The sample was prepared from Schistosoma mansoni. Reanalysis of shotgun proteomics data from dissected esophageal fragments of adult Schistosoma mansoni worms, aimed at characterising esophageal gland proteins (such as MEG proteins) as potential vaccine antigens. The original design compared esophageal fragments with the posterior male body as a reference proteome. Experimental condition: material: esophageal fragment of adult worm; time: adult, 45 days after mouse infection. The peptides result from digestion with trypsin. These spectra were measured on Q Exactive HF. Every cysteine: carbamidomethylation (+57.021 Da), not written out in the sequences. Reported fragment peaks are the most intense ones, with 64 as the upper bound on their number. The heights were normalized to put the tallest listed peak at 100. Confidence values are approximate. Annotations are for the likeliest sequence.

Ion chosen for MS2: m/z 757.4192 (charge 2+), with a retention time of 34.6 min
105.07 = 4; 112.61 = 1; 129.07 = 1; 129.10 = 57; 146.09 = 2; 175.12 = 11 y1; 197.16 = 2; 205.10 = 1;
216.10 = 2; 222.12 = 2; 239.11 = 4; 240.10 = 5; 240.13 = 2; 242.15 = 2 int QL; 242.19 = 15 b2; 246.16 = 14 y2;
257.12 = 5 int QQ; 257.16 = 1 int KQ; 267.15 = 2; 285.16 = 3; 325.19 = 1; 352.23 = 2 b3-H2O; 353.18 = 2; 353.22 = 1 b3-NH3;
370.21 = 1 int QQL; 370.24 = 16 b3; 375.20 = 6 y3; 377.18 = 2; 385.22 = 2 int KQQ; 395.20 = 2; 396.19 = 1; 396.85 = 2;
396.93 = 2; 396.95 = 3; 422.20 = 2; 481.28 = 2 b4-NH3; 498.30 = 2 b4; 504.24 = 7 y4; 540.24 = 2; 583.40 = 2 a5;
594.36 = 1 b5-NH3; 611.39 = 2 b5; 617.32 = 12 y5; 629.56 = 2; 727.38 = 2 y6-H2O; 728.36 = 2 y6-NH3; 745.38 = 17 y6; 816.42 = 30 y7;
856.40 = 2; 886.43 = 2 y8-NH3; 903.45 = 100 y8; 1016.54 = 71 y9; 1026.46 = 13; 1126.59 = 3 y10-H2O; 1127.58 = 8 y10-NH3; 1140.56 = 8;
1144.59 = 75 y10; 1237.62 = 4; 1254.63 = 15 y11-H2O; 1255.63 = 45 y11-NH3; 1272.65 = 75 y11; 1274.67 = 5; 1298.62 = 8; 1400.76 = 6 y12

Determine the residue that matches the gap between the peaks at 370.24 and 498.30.
For a gap of 128.06, the match is glutamine (Q), with residue mass 128.06.

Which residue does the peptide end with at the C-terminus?
Arginine, written R.

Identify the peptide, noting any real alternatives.
1) IKQQLSAQLEEAR (prob. 99%)

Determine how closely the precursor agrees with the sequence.
We calculate m/z 757.4203, so the error is -1.4 ppm.